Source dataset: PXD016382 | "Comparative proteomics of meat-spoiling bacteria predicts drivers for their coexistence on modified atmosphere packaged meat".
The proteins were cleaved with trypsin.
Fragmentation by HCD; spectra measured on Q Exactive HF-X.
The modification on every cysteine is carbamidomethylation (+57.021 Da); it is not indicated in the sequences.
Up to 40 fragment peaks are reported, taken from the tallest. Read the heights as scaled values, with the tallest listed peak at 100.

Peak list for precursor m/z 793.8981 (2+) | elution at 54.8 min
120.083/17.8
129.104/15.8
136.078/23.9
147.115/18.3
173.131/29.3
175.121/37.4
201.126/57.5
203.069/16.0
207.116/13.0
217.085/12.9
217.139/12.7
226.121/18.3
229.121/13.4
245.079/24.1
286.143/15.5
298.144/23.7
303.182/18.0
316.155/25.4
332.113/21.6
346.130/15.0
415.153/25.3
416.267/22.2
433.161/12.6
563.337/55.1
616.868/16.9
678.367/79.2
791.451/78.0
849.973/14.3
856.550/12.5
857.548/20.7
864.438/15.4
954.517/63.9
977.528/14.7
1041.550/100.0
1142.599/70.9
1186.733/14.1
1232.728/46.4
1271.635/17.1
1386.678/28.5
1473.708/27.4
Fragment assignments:
* 175.121 = y(1) +R
* 303.182 = y(2) +Q
* 416.267 = y(3) +L
* 563.337 = y(4) +F
* 678.367 = y(5) +D
* 791.451 = y(6) +I
* 954.517 = y(7) +Y
* 1041.550 = y(8) +S
* 1142.599 = y(9) +T
* 1271.635 = y(10) +E
* 1386.678 = y(11) +D
* 1473.708 = y(12) +S
* 201.126 = b(2) +IS
* 316.155 = b(3) +D
* 298.144 = b(3)-H2O
* 173.131 = a(2)
* 203.069 = internal SD
* 217.085 = internal DE-CO
* 229.121 = internal ID
* 245.079 = internal DE
* 332.113 = internal SDE
* 346.130 = internal DET
* 433.161 = internal SDET
* 120.083 = immonium F
* 136.078 = immonium Y
Best candidate: ISDETSYIDFLQR
P(correct): 99%
PTMs: none; Precursor mass error: +12.1 ppm; Explained intensity: 76%; Bonds covered: 12 of 12; Protein: MurR/RpiR family transcriptional regulator (RAK27_07065, A0AAW9K598); Protein's organism: Carnobacterium maltaromaticum; Measured neutral mass: 1585.782 Da